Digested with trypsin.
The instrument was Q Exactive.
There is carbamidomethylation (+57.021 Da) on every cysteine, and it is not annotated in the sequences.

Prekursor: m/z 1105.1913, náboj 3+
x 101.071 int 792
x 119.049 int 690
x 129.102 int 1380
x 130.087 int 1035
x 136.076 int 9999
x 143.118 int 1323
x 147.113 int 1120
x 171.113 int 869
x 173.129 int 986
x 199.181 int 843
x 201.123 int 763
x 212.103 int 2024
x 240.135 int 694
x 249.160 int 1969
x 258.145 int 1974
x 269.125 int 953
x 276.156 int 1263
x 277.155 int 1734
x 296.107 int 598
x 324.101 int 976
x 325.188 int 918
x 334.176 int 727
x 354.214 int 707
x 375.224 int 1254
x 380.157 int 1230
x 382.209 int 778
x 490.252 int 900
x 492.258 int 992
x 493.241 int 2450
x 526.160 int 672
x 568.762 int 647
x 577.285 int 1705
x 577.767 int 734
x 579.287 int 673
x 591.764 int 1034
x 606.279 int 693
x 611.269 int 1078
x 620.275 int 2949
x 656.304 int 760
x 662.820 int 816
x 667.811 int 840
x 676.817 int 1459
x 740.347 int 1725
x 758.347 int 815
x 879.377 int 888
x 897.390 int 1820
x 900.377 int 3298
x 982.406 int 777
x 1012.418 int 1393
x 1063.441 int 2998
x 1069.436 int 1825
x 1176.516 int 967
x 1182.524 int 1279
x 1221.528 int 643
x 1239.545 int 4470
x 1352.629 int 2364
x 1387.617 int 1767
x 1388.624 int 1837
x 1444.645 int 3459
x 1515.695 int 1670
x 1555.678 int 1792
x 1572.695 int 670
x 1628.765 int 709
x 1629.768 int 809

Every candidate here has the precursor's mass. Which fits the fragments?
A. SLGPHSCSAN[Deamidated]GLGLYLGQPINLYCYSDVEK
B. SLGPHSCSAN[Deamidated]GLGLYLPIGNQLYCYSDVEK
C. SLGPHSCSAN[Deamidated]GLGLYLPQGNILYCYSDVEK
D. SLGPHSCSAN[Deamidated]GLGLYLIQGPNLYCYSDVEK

Which one? D, SLGPHSCSAN[Deamidated]GLGLYLIQGPNLYCYSDVEK.

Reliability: confident, 99%
Peak identities: 136.08 imm Y; 1239.55 b_13; 1444.65 y_12; 900.38 y_7; 1063.44 y_8; 620.28 b_13 2+; 1352.63 b_14; 212.10 int PN; 258.15 b_3; 249.16 int LY-CO; 1388.62 y_11 isotope; 1069.44 b_11; 897.39 b_9; 1555.68 y_13-NH3; 1387.62 y_11; 277.16 int LY; 740.35 y_6; 577.29 y_5; 1515.70 b_15; 676.82 b_14 2+; 1012.42 b_10; 129.10 y_1-H2O; 143.12 int LG-CO; 1182.52 b_12; 276.16 y_2; 375.22 y_3; 147.11 y_1; 611.27 b_13-H2O 2+; 130.09 y_1-NH3; 591.76 b_12 2+; 492.26 b_5; 173.13 a_2; 324.10 int YC; 1176.52 y_9; 269.13 int GPN; 325.19 int PNL; 490.25 y_4; 879.38 b_9-H2O; 171.11 int LG; 667.81 b_14-H2O 2+; 758.35 b_15 2+; 1629.77 b_16 isotope; 101.07 imm Q; 382.21 int GPNL; 201.12 b_2; 334.18 int GLY; 1628.77 b_16; 240.14 b_3-H2O; 579.29 b_6; 526.16 int CYSD; 1572.70 y_13; 1221.53 b_13-H2O; 296.11 int YC-CO